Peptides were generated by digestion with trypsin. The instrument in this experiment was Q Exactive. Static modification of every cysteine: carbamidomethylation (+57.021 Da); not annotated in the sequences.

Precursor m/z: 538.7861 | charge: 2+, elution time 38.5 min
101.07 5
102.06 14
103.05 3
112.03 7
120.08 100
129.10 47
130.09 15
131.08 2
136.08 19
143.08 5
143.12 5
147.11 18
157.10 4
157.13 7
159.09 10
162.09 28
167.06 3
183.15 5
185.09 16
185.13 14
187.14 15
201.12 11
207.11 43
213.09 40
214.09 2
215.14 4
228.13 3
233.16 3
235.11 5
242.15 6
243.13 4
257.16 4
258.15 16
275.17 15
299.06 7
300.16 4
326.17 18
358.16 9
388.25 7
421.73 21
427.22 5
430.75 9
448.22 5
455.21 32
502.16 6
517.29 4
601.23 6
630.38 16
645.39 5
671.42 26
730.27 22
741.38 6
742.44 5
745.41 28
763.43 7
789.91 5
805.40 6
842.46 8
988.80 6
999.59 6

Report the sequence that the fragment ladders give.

Since the precursor at m/z 538.7861 has charge 2+, its neutral mass is 1075.558 Da.

Reading the y ions from the C-terminus, with water plus a proton (19.018) as the start:
y1 147.11: +128.09 = K
y2 275.17: +128.06 = Q
y3 388.25: +113.08 = L/I
y4 517.29: +129.04 = E
y5 630.38: +113.09 = L/I
y6 745.41: +115.03 = D
y7 842.46: +97.05 = P
The gap from the last y ion to the whole peptide (MH+) is 234.10, which corresponds to a mass that would fit A + Y, or F + S, or H + P

What the steps support is <gap 234.10>PDLELQK; they leave the rest open. Each L may be isoleucine.

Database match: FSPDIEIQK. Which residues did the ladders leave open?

FS weighs 234.100, for the gap of 234.10.
Peptide mass: 1075.555 Da (calculated).

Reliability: confident
Explained peaks: 120.08 = F immonium | 129.10 = y1-H2O | 207.11 = a2 | 455.21 = PDIE internal | 745.41 = y6 | 421.73 = y7^2 | 147.11 = y1 | 326.17 = PDI internal | 258.15 = y2-NH3 | 630.38 = y5 | 130.09 = y1-NH3 | 275.17 = y2 | 102.06 = E immonium | 358.16 = DIE internal | 842.46 = y7 | 388.25 = y3 | 235.11 = b2 | 101.07 = Q immonium | 257.16 = y2-H2O | 517.29 = y4